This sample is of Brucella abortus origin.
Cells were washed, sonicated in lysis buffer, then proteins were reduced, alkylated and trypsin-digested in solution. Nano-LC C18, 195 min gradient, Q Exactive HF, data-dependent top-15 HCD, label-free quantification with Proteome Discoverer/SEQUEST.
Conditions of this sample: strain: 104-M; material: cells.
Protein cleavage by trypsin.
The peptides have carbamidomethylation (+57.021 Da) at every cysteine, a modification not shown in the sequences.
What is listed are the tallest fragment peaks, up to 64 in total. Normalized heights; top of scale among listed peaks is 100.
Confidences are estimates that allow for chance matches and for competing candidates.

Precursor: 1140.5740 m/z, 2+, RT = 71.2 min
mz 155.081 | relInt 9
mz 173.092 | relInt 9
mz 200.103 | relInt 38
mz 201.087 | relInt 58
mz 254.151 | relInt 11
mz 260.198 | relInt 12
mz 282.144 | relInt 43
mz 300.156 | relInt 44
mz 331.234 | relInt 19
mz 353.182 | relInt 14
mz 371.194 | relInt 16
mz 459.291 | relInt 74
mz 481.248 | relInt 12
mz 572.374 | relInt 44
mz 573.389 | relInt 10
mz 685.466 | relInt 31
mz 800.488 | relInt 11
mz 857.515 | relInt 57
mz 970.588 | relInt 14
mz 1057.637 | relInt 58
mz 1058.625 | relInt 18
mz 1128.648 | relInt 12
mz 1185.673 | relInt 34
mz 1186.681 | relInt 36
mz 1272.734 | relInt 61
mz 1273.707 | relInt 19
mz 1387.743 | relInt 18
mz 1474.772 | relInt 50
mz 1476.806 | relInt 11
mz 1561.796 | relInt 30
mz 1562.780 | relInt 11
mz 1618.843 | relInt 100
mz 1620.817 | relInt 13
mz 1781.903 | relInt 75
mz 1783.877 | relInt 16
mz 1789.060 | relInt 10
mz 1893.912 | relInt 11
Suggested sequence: EAVAQYGSSDSGASLGDILGAALK (confidence 0.99)
Molecular formula: C97H158N26O37; Calculated mass: 2279.1281 Da; Error: +2.3 ppm; Bond coverage: 20 of 23; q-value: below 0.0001; Protein match: 30S ribosomal protein S1 (rpsA, Q57FY6); Neutral mass: 2279.133 Da
Peak labels:
- 173.092: a2+
- 200.103: int(AQ)
- 201.087: b2+
- 260.198: y2+
- 282.144: b3-H2O+
- 300.156: b3+
- 331.234: y3+
- 353.182: b4-H2O+
- 371.194: b4+
- 459.291: y5+
- 481.248: b5-H2O+
- 572.374: y6+
- 685.466: y7+
- 800.488: y8+
- 857.515: y9+
- 970.588: y10+
- 1057.637: y11+
- 1128.648: y12+
- 1185.673: y13+
- 1186.681: y13+ M+1
- 1272.734: y14+
- 1387.743: y15+
- 1474.772: y16+
- 1561.796: y17+
- 1618.843: y18+
- 1781.903: y19+